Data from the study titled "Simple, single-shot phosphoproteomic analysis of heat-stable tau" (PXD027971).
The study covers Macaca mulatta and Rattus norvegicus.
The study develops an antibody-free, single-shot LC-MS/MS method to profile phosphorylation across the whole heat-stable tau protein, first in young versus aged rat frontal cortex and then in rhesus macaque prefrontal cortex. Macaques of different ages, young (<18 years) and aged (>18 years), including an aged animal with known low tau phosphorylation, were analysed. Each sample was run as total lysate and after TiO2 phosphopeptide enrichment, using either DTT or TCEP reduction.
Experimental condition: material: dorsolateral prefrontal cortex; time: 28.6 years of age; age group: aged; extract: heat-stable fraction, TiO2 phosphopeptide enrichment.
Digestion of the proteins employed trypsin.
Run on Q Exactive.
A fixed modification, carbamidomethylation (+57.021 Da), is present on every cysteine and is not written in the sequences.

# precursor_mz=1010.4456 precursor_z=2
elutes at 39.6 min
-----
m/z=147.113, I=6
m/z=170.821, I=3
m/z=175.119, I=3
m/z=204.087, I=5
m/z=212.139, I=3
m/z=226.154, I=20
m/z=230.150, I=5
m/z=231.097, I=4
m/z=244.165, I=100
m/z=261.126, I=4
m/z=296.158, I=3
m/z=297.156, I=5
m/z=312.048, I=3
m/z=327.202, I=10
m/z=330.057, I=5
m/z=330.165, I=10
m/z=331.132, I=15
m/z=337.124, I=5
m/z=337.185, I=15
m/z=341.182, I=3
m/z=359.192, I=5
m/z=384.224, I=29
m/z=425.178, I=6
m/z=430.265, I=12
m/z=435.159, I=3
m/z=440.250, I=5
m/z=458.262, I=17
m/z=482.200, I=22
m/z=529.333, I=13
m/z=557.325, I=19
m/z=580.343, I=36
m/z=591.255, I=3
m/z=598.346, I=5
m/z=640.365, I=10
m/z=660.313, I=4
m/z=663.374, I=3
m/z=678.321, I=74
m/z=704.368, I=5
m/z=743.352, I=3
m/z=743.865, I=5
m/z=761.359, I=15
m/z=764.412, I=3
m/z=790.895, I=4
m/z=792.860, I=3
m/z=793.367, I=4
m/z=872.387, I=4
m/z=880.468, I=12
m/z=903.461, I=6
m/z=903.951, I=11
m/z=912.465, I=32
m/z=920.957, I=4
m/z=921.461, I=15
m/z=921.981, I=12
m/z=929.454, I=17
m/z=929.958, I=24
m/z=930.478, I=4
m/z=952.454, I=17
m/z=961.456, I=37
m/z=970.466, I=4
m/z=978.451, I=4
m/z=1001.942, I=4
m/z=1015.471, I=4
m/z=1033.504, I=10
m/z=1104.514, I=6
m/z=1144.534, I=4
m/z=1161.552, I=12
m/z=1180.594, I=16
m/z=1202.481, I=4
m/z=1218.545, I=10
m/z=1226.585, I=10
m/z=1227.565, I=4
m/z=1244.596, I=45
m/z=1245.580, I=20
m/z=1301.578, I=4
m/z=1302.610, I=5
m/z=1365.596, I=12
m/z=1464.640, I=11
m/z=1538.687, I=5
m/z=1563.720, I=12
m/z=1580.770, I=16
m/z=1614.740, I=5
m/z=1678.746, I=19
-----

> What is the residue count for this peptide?
It contains 17 residues.

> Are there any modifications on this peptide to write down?
Yes. The peptide carries the following: oxidation on M6, phosphorylation on T11 and phosphorylation on T15.

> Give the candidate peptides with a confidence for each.
1. KTEVVM[+15.9949]NSQQT[+79.9663]PVGT[+79.9663]PK (confidence 99%)

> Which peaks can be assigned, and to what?
y1 (147.113); b2-H2O (212.139); y2-H2O (226.154); b2 (230.150); internal TE (231.097); y2 (244.165); y3-H3PO4 (327.202); internal TEV (330.165); b3-H2O (341.182); b3 (359.192); y4-H3PO4 (384.224); y3 (425.178); a4 (430.265); b4-H2O (440.250); b4 (458.262); y4 (482.200); a5 (529.333); b5 (557.325); y6-H3PO4 (580.343); b6-CH4SO (640.365); y6-H2O (660.313); y6 (678.321); b6 (704.368); y7-H3PO4 (761.359); precursor-H3PO4^2 (961.456); precursor-CH4SO^2 (978.451); b9 (1033.504); y10-H3PO4 (1104.514); b10-NH3 (1144.534); b10 (1161.552); y10 (1202.481); y11-H3PO4 (1218.545); b11-H3PO4 (1244.596); y12-H3PO4 (1365.596); y13-H3PO4 (1464.640); b13 (1538.687); y14-H3PO4 (1563.720); b15-H3PO4 (1678.746)